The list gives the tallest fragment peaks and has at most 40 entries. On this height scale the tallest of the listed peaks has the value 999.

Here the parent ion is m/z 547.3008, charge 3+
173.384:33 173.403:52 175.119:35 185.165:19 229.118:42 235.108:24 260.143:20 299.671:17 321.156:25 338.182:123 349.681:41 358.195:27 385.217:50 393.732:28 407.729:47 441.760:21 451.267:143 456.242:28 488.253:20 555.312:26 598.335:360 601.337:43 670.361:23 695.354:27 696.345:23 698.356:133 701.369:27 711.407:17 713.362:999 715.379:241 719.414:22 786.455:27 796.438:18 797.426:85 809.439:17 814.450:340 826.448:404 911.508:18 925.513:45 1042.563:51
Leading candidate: MKVELNVLDFLYR, near certain
Modifications: none
Elemental formula: C76H122N18O20S
Calculated mass: 1638.8803 Da
Error: +0.1 ppm
Share of listed intensity explained: 89%
Backbone bonds with an ion: 10 of 12
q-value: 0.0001
Protein match: Long-chain-fatty-acid--CoA ligase (FEAC_01680, A0A0D8FYC7)
Position in protein: 1-13
Peaks accounted for: 175.119: y1 | 229.118: int VE | 260.143: b2 | 299.671: y4(2+) | 321.156: y2-17 | 338.182: y2 | 349.681: b6-17(2+) | 358.195: b6(2+) | 407.729: b7(2+) | 451.267: y3 | 456.242: int VELN | 488.253: b4 | 598.335: y4 | 601.337: b5 | 695.354: y5-18 | 698.356: b6-17 | 713.362: y5 | 715.379: b6 | 786.455: a7 | 796.438: b7-18 | 797.426: b7-17 | 814.450: b7 | 826.448: y6 | 925.513: y7 | 1042.563: b9

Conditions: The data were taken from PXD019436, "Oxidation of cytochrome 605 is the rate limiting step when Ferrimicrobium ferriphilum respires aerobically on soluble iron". The sample material stems from Ferrimicrobium acidiphilum DSM 19497. Conditions of this sample: run type: fraction series; strain: DSM 19497; material: cells; fraction: basic reverse phase fraction 05. Digestion of the proteins employed trypsin. Acquisition: HCD on Orbitrap Fusion.